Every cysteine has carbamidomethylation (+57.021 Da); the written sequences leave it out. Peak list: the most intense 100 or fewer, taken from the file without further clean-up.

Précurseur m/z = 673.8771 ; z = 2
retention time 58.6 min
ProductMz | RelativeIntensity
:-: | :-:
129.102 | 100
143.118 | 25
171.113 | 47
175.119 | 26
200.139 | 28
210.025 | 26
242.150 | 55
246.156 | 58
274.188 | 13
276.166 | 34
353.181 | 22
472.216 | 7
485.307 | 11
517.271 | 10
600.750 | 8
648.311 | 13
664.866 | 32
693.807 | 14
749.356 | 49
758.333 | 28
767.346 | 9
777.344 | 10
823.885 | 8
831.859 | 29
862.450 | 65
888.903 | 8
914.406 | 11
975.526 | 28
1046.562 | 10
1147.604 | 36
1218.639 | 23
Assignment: KATALLTMNEVR - almost certain
Chemical formula: C57H103N17O18S | Calculated monoisotopic mass: 1345.7388 Da | Measured neutral mass: 1345.740 Da
Fragment annotation:
175.119  y1
200.139  b2
274.188  y2
485.307  b5
517.271  y4
648.311  y5
664.866  parent-H2O++
749.356  y6
862.450  y7
975.526  y8
1046.562  y9
1147.604  y10
1218.639  y11

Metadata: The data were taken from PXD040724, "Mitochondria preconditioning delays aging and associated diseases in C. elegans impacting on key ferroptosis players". Organism: Caenorhabditis elegans. Conditions of this sample: material: whole worms; extract: tryptic digest of worm lysate. The protein sample was treated with trypsin for digestion. Acquired on Q Exactive.